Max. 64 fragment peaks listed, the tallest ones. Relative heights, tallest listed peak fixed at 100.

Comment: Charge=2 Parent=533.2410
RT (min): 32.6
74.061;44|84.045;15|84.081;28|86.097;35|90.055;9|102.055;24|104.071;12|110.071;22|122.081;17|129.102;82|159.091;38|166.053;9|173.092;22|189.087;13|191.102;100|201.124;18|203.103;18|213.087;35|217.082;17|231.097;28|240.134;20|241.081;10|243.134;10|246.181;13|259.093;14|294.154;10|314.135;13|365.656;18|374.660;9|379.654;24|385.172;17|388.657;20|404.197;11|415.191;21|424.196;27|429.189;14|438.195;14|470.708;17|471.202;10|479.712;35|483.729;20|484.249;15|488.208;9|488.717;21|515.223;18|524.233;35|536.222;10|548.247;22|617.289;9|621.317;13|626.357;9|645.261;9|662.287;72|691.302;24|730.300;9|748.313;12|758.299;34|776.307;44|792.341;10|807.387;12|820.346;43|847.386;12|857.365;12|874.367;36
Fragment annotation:
74.06  immonium T
84.05  immonium E-H2O
90.06  y1
102.06  a1
110.07  immonium H
159.09  immonium W
173.09  y2-H2O
191.10  y2
201.12  int VT
231.10  a2
241.08  b2-H2O
259.09  b2
294.15  int GHV
379.65  b6-H2O^2+
388.66  b6^2+
404.20  y7^2+
429.19  b7-H2O^2+
438.20  b7^2+
479.71  b8-H2O^2+
484.25  y5
488.72  b8^2+
524.23  parent-H2O^2+
621.32  y6
748.31  a6
758.30  b6-H2O
776.31  b6
807.39  y7
857.37  b7-H2O
ID: EEWHGHVTA (almost certain)
Molecular formula: C47H64N14O15
Cleavages seen: 6 of 8
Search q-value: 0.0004
Source protein: N-alpha-acetyltransferase 20 (NAA20, P61599)
Protein's organism: Homo sapiens
Measured neutral mass: 1064.467 Da

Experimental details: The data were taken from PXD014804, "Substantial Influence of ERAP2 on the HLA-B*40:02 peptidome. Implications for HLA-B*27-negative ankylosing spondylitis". The sample comes from Homo sapiens. Sample conditions: strain: HMy2.C1R transfected with HLA-B*40:02; material: B lymphoblastoid cells; extract: HLA class I-bound peptides (W6/32 immunoaffinity, acid elution). No protease digestion was performed before the peptides were measured. Measured on Q Exactive (HCD).